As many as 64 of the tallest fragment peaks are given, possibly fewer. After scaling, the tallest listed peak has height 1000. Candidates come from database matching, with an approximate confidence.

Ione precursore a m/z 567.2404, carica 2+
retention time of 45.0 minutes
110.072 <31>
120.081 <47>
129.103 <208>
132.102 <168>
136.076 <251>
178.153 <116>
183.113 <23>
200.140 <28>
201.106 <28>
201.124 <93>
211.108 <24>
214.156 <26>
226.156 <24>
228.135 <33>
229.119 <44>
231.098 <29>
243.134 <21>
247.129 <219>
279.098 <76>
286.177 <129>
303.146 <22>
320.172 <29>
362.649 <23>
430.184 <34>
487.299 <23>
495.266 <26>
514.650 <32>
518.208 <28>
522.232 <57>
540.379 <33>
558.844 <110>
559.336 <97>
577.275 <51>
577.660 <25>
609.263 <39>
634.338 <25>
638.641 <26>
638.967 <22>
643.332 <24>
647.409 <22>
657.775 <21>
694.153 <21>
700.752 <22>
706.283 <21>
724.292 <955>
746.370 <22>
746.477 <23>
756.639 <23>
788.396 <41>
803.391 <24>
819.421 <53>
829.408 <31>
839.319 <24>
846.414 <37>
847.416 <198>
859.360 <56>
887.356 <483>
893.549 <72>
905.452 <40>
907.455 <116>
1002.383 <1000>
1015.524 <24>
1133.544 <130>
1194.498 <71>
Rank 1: YRSDSDYDL
Posterior probability: 99%
PTMs: none
Formula: C48H68N12O20
Theoretical neutral mass: 1132.4673 Da
Explained intensity: 59%
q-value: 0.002
Assignments: 1002.383 b8, 724.292 b6, 887.356 b7, 136.076 immonium Y, 247.129 y2, 132.102 y1, 279.098 int. DY, 522.232 b4, 859.360 a7, 229.119 y2-H2O, 609.263 b5, 320.172 b2, 362.649 b6²⁺, 303.146 b2-NH3, 706.283 b6-H2O

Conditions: The sample originates from Homo sapiens. Recorded for this sample: strain: ECN90 beta-cell line; material: pancreatic beta cells; treatment: interferon-alpha; fraction: odd HPLC fractions pool. No protease step here; the peptides were measured undigested. Acquisition was done on Q Exactive HF.